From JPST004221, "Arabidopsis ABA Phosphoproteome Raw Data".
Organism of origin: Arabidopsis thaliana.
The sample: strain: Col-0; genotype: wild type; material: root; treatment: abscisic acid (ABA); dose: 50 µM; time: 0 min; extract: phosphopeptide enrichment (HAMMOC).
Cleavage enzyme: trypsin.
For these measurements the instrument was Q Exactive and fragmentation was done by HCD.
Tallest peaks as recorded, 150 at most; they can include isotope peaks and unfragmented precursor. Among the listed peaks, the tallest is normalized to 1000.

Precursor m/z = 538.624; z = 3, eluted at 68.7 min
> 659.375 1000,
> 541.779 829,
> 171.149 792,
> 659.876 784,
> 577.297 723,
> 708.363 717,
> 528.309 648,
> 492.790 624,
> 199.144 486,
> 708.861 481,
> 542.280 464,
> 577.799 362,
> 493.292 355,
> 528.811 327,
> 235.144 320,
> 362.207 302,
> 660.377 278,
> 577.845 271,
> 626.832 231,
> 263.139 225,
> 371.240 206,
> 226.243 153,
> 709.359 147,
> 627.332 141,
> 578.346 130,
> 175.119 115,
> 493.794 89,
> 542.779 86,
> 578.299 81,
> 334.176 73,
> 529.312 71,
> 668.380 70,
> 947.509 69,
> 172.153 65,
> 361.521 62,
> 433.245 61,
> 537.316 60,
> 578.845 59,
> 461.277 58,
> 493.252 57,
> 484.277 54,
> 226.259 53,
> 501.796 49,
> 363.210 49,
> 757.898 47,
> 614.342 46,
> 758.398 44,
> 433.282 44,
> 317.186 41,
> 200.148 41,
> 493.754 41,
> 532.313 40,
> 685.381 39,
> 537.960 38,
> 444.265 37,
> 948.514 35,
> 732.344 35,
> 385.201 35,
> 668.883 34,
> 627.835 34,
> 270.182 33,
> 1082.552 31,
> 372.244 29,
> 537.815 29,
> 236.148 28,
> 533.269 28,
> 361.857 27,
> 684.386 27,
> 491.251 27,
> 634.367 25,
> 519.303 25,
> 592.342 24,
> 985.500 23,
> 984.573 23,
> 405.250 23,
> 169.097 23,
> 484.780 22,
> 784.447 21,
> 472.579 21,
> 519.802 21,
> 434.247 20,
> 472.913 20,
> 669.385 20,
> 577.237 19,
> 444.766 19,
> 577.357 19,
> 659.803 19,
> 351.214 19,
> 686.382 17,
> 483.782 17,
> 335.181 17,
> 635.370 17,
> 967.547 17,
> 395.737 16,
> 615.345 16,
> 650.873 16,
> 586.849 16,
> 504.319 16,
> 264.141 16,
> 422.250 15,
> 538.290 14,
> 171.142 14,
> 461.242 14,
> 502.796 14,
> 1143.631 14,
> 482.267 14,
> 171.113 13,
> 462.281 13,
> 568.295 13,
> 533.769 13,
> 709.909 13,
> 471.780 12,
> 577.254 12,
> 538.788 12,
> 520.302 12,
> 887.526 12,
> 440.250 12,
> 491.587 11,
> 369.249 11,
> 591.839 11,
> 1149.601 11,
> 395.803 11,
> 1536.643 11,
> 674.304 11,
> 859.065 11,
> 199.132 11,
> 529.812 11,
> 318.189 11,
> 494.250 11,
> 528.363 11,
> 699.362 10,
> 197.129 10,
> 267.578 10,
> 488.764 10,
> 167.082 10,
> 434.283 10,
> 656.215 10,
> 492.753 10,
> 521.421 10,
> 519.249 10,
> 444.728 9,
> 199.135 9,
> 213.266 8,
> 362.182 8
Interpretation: VVYVAPPRPPS(+79.97)PVR
Estimated confidence: 99%
Formula: C72H117N20O20P
Calculated mass: 1612.8491 Da
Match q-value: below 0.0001
From protein: Vesicle-associated protein 1-2 (PVA12, Q9SHC8)
Position in protein: 122-135
Precursor neutral mass: 1612.850 Da
Annotated peaks: y1 175.119; y3 371.240; y6 732.344; y7 2+ 444.728; y8 985.500; y8 2+ 493.252; y9 1082.552; y9 2+ 541.779; y10 2+ 577.297; y11 2+ 626.832; y12 2+ 708.363; y12 3+ 472.579; y13 2+ 757.898; b2 199.144; b3 362.207; b4 461.277; b5 532.313; y6-H3PO4 634.367; y7-H3PO4 2+ 395.737; y8-H3PO4 887.526; y8-H3PO4 2+ 444.265; y9-H3PO4 984.573; y9-H3PO4 2+ 492.790; y9-NH3 2+ 533.269; y10-H3PO4 2+ 528.309; y10-H2O 2+ 568.295; y11-H3PO4 2+ 577.845; y12-H3PO4 2+ 659.375; y12-H2O 2+ 699.362; a2 171.149; a4 433.282; a5 504.319; internal AP 169.097; internal VA 171.113; internal PV 197.129; internal VY-CO 235.144; internal VY 263.139; internal YVA 334.176; internal PPR 351.214; internal APPR 422.250; internal VYVA 433.245; a2 isotope 172.153; b2 isotope 200.148; internal VY-CO isotope 236.148; internal VY isotope 264.141; internal YVA isotope 335.181; b3 isotope 363.210; y3 isotope 372.244; internal VYVA isotope 434.247; a4 isotope 434.283; y8-H3PO4 2+ isotope 444.766; b4 isotope 462.281; y12 3+ isotope 472.913; y9-H3PO4 2+ isotope 493.292; y8 2+ isotope 493.754; y9-H3PO4 2+ 2nd isotope 493.794; y10-H3PO4 2+ isotope 528.811; y10-H3PO4 2+ 2nd isotope 529.312; y10-H3PO4 2+ 3rd isotope 529.812; y9-NH3 2+ isotope 533.769; y9 2+ isotope 542.280; y9 2+ 2nd isotope 542.779; y10 2+ isotope 577.799; y10 2+ 2nd isotope 578.299; y11-H3PO4 2+ isotope 578.346; y11-H3PO4 2+ 2nd isotope 578.845; y11 2+ isotope 627.332; y11 2+ 2nd isotope 627.835; y6-H3PO4 isotope 635.370; y12-H3PO4 2+ isotope 659.876; y12-H3PO4 2+ 2nd isotope 660.377; y12 2+ isotope 708.861; y12 2+ 2nd isotope 709.359; y13 2+ isotope 758.398